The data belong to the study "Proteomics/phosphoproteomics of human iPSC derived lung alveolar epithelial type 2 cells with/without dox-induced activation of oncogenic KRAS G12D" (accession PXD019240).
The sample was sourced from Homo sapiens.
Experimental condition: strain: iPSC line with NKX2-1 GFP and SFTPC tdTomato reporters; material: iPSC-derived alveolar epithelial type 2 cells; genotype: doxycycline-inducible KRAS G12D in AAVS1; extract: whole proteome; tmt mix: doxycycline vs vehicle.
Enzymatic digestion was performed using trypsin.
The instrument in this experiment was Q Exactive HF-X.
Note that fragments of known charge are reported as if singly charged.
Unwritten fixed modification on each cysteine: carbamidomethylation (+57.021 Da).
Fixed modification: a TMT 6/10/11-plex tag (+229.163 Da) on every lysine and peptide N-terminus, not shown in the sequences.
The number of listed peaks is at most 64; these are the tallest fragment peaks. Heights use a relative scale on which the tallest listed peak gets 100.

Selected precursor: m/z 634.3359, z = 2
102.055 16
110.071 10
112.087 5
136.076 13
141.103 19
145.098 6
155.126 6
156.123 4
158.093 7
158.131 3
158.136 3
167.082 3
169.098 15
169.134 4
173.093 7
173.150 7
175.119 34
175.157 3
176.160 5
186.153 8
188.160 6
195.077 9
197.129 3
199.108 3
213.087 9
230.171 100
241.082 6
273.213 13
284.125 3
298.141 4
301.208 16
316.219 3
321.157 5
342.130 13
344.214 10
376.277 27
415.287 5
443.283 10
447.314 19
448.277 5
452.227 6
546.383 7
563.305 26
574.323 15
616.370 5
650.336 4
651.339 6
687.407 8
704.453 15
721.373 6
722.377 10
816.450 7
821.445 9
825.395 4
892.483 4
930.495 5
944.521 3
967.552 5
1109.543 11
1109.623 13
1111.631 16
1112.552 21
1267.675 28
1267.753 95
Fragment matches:
ion	m/z
immonium E	102.055
immonium R-NH3	112.087
immonium Y	136.076
y1-NH3	158.093
y1	175.119
intact tag	230.171
a1	316.219
y2-NH3	321.157
b1	344.214
a2	415.287
b2	443.283
y3	452.227
b3	574.323
b4	687.407
b5	816.450
y6	825.395
b6	930.495
parent	1267.675
Best match: NVMLENYR (0.99)
Modified residues: only the fixed ones; Precursor mass error: -1.7 ppm; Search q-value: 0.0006